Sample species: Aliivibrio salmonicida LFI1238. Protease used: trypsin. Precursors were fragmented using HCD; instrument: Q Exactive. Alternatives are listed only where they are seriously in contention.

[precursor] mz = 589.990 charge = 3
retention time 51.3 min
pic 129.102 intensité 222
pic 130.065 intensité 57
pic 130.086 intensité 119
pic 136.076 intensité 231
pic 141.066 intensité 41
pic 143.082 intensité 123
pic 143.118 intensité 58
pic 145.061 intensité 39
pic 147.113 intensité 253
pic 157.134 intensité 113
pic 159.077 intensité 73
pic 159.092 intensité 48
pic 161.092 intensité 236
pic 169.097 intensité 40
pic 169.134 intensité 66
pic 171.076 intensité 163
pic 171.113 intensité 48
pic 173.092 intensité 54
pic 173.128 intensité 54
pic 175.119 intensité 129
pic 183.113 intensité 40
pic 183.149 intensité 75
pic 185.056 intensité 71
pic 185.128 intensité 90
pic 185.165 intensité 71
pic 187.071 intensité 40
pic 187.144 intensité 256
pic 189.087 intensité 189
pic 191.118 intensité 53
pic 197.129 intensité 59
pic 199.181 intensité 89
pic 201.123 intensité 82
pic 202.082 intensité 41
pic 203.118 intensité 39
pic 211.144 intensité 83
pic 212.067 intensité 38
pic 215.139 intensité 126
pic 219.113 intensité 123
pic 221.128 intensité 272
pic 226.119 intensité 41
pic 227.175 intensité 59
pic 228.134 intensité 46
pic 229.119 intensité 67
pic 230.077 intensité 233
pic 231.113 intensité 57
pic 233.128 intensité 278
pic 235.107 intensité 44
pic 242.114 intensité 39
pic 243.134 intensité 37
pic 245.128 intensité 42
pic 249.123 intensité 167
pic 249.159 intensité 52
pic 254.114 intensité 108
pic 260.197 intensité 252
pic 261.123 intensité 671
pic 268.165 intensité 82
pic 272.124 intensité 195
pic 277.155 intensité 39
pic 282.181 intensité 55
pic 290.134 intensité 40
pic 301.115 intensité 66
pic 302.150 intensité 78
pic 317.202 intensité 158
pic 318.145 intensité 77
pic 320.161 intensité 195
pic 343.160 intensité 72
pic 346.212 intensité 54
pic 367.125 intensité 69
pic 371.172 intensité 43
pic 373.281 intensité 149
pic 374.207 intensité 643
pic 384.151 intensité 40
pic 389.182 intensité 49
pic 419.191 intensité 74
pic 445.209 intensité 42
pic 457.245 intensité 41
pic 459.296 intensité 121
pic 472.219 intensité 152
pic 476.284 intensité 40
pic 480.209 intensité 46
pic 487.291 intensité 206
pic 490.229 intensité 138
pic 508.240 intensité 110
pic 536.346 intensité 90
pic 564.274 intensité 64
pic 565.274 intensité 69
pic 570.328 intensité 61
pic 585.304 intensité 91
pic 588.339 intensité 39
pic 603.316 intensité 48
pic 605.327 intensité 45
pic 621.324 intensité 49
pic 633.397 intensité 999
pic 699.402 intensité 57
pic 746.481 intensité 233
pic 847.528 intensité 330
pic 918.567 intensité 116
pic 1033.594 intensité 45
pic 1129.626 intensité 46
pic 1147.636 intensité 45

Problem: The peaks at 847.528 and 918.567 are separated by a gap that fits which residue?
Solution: Delta = 71.039; match: alanine (A) (residue mass 71.037).

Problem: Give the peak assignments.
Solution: y1 +K (147.113) | y2 +I (260.197) | y3 +I (373.281) | y3^2+ (187.144) | y4 +Y (536.346) | y5 +P (633.397) | y5^2+ (317.202) | y6 +L (746.481) | y7 +T (847.528) | y8 +A (918.567) | y9 +N[Deamidated] (1033.594) | y10 +N (1147.636) | b2 +TS (189.087) | b3 +T (290.134) | b5 +FA (508.240) | b6 +L (621.324) | y1-18 (129.102) | y1-17 (130.086) | y10-18 (1129.626) | b2-18 (171.076) | b3-18 (272.124) | b4-18 (419.191) | b5-18 (490.229) | b6-18 (603.316) | a2 (161.092) | int. NN[Deamidated]A (301.115) | int. TFA-18 (302.150) | int. TFA (320.161) | int. LNN[Deamidated] (343.160) | int. LPY (374.207) | int. LPYI (487.291) | imm(Y) (136.076)

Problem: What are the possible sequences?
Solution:
1) TSTFALNN[Deamidated]ATLPYIIK [strong]
2) TSTFALN[Deamidated]NATLPYIIK [very weak]
The fragments leave the site open.